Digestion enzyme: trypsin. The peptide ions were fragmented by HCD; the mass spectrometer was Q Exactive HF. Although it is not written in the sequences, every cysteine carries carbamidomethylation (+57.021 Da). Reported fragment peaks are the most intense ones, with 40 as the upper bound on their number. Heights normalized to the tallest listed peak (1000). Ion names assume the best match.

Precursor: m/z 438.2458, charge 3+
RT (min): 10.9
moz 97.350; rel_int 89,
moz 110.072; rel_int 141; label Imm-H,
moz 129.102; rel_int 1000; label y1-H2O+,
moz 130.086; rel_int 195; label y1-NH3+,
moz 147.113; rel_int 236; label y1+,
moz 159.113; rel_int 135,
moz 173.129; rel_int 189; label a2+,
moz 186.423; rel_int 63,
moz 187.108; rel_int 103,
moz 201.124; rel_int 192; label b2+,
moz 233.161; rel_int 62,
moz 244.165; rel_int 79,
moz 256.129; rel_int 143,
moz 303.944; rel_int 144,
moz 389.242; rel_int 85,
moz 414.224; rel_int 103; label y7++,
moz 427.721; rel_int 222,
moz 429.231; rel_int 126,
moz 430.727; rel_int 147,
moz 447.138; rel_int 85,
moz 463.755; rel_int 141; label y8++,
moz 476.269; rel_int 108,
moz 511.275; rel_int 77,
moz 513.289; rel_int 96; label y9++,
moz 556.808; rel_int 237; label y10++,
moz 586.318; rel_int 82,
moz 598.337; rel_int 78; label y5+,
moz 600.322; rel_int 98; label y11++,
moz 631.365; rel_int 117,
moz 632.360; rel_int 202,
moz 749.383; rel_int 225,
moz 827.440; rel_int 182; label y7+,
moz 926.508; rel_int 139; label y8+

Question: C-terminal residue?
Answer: Lysine, symbol K.

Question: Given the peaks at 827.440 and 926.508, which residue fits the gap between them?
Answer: The observed gap, 99.068, agrees with the residue mass of valine (V), 99.068.

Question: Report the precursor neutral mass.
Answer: Neutral mass: 1311.716 Da; formula: (m/z − 1.00728) × 3.

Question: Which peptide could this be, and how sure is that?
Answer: LSSVVTQHDAKK, 0.99

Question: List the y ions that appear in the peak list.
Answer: y1, y5, y7, y8, y9, y10 and y11.

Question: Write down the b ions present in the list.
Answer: b2.

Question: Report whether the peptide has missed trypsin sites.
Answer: 1; cleavage was missed after K11.